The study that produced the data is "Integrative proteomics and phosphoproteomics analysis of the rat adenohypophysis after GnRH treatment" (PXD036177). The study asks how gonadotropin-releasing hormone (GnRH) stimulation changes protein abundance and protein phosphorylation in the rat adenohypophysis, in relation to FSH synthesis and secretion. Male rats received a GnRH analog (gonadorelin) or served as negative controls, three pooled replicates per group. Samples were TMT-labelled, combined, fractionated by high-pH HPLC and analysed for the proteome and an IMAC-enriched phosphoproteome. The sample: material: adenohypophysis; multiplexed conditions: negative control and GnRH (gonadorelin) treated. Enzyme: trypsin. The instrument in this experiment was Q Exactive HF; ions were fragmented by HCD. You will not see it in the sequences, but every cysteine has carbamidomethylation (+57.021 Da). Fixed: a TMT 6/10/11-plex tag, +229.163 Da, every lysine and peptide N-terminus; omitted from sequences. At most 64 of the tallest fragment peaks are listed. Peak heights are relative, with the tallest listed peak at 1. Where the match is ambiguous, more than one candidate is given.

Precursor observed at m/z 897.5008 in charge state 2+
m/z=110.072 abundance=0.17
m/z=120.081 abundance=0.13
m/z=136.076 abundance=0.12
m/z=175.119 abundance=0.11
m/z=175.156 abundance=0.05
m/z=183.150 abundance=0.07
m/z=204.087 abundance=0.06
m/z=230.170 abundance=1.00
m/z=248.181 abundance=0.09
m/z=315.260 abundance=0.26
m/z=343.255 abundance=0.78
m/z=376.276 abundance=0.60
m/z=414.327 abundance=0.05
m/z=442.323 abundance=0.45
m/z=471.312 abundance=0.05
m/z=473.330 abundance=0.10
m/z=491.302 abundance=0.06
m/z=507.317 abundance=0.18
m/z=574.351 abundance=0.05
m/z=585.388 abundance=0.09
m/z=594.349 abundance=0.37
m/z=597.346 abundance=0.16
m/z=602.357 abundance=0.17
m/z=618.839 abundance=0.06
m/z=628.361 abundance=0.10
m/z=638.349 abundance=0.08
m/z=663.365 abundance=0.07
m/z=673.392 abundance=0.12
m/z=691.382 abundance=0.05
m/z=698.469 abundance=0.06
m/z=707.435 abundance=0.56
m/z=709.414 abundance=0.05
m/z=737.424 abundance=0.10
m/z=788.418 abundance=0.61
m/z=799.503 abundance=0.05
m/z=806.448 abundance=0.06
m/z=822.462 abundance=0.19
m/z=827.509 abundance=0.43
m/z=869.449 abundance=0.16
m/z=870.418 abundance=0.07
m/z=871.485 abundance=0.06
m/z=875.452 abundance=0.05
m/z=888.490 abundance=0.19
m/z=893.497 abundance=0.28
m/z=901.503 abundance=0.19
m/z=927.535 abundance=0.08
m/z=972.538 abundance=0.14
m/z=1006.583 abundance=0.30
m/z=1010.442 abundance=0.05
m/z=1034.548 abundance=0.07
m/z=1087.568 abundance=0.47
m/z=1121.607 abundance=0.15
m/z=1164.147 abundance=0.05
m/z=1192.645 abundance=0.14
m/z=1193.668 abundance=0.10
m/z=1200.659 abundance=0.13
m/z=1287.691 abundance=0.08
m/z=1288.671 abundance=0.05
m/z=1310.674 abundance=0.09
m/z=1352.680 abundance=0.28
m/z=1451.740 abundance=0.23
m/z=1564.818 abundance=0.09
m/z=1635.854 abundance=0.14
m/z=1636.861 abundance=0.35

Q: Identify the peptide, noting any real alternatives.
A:
1. LVCADIADISMK, 0.99

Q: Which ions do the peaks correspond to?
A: 230.17 (whole tag), 315.26 (a1+), 343.26 (b1+), 376.28 (y1+), 414.33 (a2+), 442.32 (b2+), 507.32 (y2+), 594.35 (y3+), 602.36 (b3+), 673.39 (b4+), 707.44 (y4+), 788.42 (b5+), 822.46 (y5+), 888.49 (precursor-H2O++), 893.50 (y6+), 901.50 (b6+), 972.54 (b7+), 1006.58 (y7+), 1087.57 (b8+), 1121.61 (y8+), 1192.65 (y9+), 1200.66 (b9+), 1287.69 (b10+), 1352.68 (y10+), 1451.74 (y11+)

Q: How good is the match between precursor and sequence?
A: Since the calculated m/z is 897.4989, the error works out to +2.1 ppm.